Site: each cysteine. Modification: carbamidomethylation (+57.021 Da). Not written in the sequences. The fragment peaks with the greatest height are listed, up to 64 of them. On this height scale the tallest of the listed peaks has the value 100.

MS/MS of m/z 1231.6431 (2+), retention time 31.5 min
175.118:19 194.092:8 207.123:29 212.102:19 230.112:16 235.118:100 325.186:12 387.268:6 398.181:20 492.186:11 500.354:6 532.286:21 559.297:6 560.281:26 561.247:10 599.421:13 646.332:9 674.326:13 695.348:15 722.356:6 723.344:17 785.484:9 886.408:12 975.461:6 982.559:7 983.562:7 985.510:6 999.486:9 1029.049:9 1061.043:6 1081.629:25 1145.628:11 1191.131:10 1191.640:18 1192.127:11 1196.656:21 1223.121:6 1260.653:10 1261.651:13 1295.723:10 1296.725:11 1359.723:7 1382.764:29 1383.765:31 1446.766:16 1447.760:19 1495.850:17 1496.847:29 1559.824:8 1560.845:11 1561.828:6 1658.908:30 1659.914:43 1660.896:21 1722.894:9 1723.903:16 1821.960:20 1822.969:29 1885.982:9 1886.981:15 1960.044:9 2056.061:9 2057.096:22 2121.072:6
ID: QTIPHYYLSVDVNM[Oxidation]GEVLLVR
Est. probability: 99%
Molecular formula: C111H176N28O33S; Calculated mass: 2461.2675 Da; Matched intensity: 62%; Bonds covered: 13 of 20; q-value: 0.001; Species: Mus musculus
Ions assigned: y1 +R (175.12) | y3 +LV (387.27) | y4 +L (500.35) | y5 +V (599.42) | y7 +GE (785.48) | y10 +VNM[Oxidation] (1145.63) | y11 +D (1260.65) | y12 +V (1359.72) | y13 +S (1446.77) | y14 +L (1559.82) | y15 +Y (1722.89) | y16 +Y (1885.98) | b2 +QT (230.11) | y9-CH4SO (982.56) | y10-CH4SO (1081.63) | y11-CH4SO (1196.66) | y12-CH4SO (1295.72) | y13-CH4SO (1382.76) | y15-CH4SO (1658.91) | y16-CH4SO (1821.96) | b2-H2O (212.10) | b3-H2O (325.19) | b5-H2O (559.30) | b5-NH3 (560.28) | b6-H2O (722.36) | b6-NH3 (723.34) | b7-NH3 (886.41) | b8-NH3 (999.49) | prec-NH3^2+ (1223.12) | internal PHY (398.18) | internal PHYY (561.25) | internal PHYYL (674.33) | y9-CH4SO iso1 (983.56) | y11 iso1 (1261.65) | y12-CH4SO iso1 (1296.73) | y13-CH4SO iso1 (1383.77) | y13 iso1 (1447.76) | y15-CH4SO iso1 (1659.91) | y15 iso1 (1723.90) | y16-CH4SO iso1 (1822.97) | y16 iso1 (1886.98)

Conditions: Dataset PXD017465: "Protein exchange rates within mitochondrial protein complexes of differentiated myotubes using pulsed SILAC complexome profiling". This one is from Mus musculus. Sample conditions: strain: C2C12; material: differentiated myotubes, mitochondrial fraction; treatment: pulsed SILAC heavy arginine and lysine; time: 6 hours labelling. Protein digestion was performed with trypsin. The instrument in this experiment was Q Exactive; ions were fragmented by HCD.